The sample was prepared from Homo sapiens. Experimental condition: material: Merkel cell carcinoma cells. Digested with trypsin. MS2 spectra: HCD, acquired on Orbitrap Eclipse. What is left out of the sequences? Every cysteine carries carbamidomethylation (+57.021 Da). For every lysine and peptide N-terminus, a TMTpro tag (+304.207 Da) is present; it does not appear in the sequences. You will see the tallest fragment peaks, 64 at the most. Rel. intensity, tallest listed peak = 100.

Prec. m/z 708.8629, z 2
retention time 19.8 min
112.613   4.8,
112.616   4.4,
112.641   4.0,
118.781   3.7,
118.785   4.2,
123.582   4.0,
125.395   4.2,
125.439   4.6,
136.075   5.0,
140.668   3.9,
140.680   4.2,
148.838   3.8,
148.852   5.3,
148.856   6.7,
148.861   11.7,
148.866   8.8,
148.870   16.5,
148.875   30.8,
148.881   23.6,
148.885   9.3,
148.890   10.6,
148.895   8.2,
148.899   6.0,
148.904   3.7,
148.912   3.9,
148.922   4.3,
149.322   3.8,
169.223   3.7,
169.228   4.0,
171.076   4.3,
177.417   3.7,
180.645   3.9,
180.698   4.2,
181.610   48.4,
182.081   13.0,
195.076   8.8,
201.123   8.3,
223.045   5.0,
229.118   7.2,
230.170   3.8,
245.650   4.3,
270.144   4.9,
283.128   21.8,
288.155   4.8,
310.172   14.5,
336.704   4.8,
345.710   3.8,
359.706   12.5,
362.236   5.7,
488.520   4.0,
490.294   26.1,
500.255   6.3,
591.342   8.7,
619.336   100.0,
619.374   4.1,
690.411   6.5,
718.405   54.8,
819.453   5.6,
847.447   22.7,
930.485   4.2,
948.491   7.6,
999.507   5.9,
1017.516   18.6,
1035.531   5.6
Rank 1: GQEVETSVTY [high]
Modifications: only the fixed ones; Formula: C55[13C]7H98N12[15N]2O23; Precursor error: +0.5 ppm; Bonds covered: 9 of 9; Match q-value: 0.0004; Source protein: Cytochrome b5 type B (CYB5B, O43169); Protein positions: 17-26; Measured neutral mass: 1415.711 Da; Order not fixed by the main ion series: none
Peaks accounted for:
112.613   4.8 unknown,
112.616   4.4 unknown,
112.641   4.0 unknown,
118.781   3.7 unknown,
118.785   4.2 unknown,
123.582   4.0 unknown,
125.395   4.2 unknown,
125.439   4.6 unknown,
136.075   5.0 imm. Y,
140.668   3.9 unknown,
140.680   4.2 unknown,
148.838   3.8 unknown,
148.852   5.3 unknown,
148.856   6.7 unknown,
148.861   11.7 unknown,
148.866   8.8 unknown,
148.870   16.5 unknown,
148.875   30.8 unknown,
148.881   23.6 unknown,
148.885   9.3 unknown,
148.890   10.6 unknown,
148.895   8.2 unknown,
148.899   6.0 unknown,
148.904   3.7 unknown,
148.912   3.9 unknown,
148.922   4.3 unknown,
149.322   3.8 unknown,
169.223   3.7 unknown,
169.228   4.0 unknown,
171.076   4.3 unknown,
177.417   3.7 unknown,
180.645   3.9 unknown,
180.698   4.2 unknown,
181.610   48.4 unknown,
182.081   13.0 y1,
195.076   8.8 unknown,
201.123   8.3 VT internal,
223.045   5.0 unknown,
229.118   7.2 EV internal,
230.170   3.8 unknown,
245.650   4.3 unknown,
270.144   4.9 TSV-H2O internal,
283.128   21.8 y2,
288.155   4.8 TSV internal,
310.172   14.5 unknown,
336.704   4.8 unknown,
345.710   3.8 unknown,
359.706   12.5 unknown,
362.236   5.7 b1,
488.520   4.0 unknown,
490.294   26.1 b2,
500.255   6.3 unknown,
591.342   8.7 a3,
619.336   100.0 b3,
619.374   4.1 unknown,
690.411   6.5 a4,
718.405   54.8 b4,
819.453   5.6 a5,
847.447   22.7 b5,
930.485   4.2 b6-H2O,
948.491   7.6 b6,
999.507   5.9 unknown,
1017.516   18.6 b7-H2O,
1035.531   5.6 b7